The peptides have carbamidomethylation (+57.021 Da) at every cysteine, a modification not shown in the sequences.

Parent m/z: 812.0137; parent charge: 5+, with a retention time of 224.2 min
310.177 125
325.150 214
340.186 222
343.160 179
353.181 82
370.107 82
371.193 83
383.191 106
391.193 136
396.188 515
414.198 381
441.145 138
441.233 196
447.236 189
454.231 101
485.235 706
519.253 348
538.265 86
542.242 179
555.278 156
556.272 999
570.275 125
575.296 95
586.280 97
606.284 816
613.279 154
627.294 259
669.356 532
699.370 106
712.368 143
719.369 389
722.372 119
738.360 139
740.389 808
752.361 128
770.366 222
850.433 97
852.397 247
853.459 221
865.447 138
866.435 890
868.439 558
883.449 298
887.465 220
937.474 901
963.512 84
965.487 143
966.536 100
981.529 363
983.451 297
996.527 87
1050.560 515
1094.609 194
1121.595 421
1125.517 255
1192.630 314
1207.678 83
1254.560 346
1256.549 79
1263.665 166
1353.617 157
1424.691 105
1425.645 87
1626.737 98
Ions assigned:
310.177: y2
447.236: y3
575.296: y4
738.360: y5
852.397: y6
853.459: b8
965.487: y7
966.536: b9
983.451: y16(2+)
1094.609: b10
1125.517: y8
1207.678: b11
1254.560: y9
1353.617: y10
1424.691: y11
1626.737: y13
Candidate sequences: {"IIPTLEEGLQLPSPTATSQLPLESDAVECLNYQHYK picked at isotope +1": "fairly confident"}
Molecular formula: C180H284N44O60S

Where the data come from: Organism of origin: Homo sapiens. The sample: material: cell line; strain: OVCAR3. Proteins were subjected to digestion with trypsin. Fragment ions were generated by HCD.